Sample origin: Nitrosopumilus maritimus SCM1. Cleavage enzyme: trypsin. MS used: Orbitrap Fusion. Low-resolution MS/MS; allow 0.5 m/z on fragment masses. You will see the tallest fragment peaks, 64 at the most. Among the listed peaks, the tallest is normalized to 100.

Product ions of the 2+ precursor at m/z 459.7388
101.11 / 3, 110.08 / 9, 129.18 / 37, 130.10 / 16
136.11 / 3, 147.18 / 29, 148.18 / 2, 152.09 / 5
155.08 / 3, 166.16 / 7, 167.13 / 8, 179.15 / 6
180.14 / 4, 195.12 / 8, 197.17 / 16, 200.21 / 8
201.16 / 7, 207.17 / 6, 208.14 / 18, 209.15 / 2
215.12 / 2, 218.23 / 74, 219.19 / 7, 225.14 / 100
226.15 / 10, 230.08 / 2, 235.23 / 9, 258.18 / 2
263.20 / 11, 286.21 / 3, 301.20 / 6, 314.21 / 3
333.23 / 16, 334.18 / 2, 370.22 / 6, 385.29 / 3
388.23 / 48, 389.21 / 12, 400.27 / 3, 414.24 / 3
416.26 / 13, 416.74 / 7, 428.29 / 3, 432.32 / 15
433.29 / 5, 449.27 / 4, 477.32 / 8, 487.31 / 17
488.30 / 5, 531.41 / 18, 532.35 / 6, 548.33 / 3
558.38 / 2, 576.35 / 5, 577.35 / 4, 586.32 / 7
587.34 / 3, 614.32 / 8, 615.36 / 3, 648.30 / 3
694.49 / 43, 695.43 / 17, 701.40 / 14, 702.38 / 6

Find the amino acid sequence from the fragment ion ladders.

Precursor neutral mass is 917.463 Da (m/z 459.7388, charge state 2+).

y ladder (C-terminus first), start = water + proton (19.018):
y1 147.18: +128.16 = K/Q
y2 218.23: +71.05 = A
y3 333.23: +115.00 = D
y4 432.32: +99.09 = V
y5 531.41: +99.09 = V
y6 694.49: +163.08 = Y
Subtract the last y ion from the whole peptide (MH+): 223.98 = a gap that fits H + S (order open)

Reading the b ions from the N-terminus, with a proton (1.007) as the start:
b2 225.14: +224.13 = a gap that fits H + S (order open)
b3 388.23: +163.09 = Y
b4 487.31: +99.08 = V
b5 586.32: +99.01 = V
b6 701.40: +115.08 = D
What is left from the last b ion to MH+ less water: 199.06 = a gap that fits A + K/Q (order open)

From these steps alone: {224.13}YVVDA(K/Q).

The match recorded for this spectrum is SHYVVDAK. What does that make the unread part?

The gap of 224.13 is SH, calculated 224.091.
The peptide's calculated mass is 917.461 Da.

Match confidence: 99%
Peak annotations:
- b2, 225.14
- y2, 218.23
- b3, 388.23
- y6, 694.49
- y1-H2O, 129.18
- y1, 147.18
- y5, 531.41
- b4, 487.31
- y6 iso1, 695.43
- a2, 197.17
- y3, 333.23
- y4, 432.32
- b6, 701.40
- y7^2+, 416.26
- b3 iso1, 389.21
- immonium H, 110.08
- y2-H2O, 200.21
- b5, 586.32
- y5 iso1, 532.35
- b2-H2O, 207.17
- b6 iso1, 702.38
- b3-H2O, 370.22
- b4 iso1, 488.30
- y4 iso1, 433.29
- b5 iso1, 587.34
- immonium Y, 136.11
- a5, 558.38